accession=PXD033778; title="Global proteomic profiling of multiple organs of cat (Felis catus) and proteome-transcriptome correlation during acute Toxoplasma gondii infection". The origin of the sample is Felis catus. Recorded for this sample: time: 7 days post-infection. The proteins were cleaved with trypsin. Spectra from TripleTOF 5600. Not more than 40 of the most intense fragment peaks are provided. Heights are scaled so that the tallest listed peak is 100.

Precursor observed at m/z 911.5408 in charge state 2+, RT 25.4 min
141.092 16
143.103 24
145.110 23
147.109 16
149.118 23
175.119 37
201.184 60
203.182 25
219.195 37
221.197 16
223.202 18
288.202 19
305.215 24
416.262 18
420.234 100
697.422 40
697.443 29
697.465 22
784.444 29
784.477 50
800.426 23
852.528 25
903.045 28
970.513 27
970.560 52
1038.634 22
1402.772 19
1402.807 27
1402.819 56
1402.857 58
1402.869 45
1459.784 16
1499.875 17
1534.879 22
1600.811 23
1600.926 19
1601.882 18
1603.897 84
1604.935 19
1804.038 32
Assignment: [+304.2054]-DK[+304.2054]WSPALQIR
Match probability: 99%
Modifications: an iTRAQ 8-plex tag on the N-terminus and an iTRAQ 8-plex tag on K2
Chemical formula: C69[13C]14H136N22[15N]2O21
Monoisotopic mass: 1821.0722 Da
Precursor mass error: -2.8 ppm
Explained intensity: 39%
Backbone bonds with an ion: 7 of 9
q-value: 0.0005
Protein match: Ubiquitin conjugating enzyme E2 N (UBE2N, A0ABI7ZMK5)
Species: Felis catus
Stretches of unproven order: P5-L7
Ions assigned: {"y1": 175.119, "y2": 288.202, "whole tag": 305.215, "y3": 416.262, "b1": 420.234, "y6": 697.443, "y7": 784.477, "b2": 852.528, "parent-NH3^2+": 903.045, "y8": 970.560, "b3": 1038.634, "y9": 1402.857, "b8": 1534.879}